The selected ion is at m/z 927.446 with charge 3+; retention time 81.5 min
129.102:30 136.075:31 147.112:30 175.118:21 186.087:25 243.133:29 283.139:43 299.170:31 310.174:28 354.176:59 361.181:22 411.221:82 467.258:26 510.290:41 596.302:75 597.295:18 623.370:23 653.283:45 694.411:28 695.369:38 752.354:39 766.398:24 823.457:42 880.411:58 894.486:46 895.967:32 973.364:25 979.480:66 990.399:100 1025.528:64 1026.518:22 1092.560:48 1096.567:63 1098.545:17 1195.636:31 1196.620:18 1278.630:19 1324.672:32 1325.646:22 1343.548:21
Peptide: NAIEDGC(+57.02)MVPGAGAIEVAMAEALVTYK, very high
Modifications: carbamidomethylation on C7
Theoretical neutral mass: 2779.3231 Da
Measured neutral mass: 2779.316 Da
Peak identities:
129.102 30 y1-H2O
136.075 31 Imm-Y
147.112 30 y1
175.118 21 ?
186.087 25 b2
243.133 29 IE internal
283.139 43 PGAG internal
299.170 31 b3
310.174 28 y2
354.176 59 PGAGA internal
361.181 22 ?
411.221 82 y3
467.258 26 PGAGAI internal
510.290 41 y4
596.302 75 ?
597.295 18 ?
623.370 23 y5
653.283 45 ?
694.411 28 y6
695.369 38 ?
752.354 39 ?
766.398 24 ?
823.457 42 y7
880.411 58 ?
894.486 46 y8
895.967 32 y18++
973.364 25 b9-NH3
979.480 66 ?
990.399 100 b9
1025.528 64 y9
1026.518 22 ?
1092.560 48 ?
1096.567 63 y10
1098.545 17 ?
1195.636 31 y11
1196.620 18 ?
1278.630 19 ?
1324.672 32 y12
1325.646 22 ?
1343.548 21 ?

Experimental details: The sample derives from Homo sapiens. The sample: material: ejaculated spermatozoa. The peptides result from digestion with trypsin. The fragments were produced by HCD.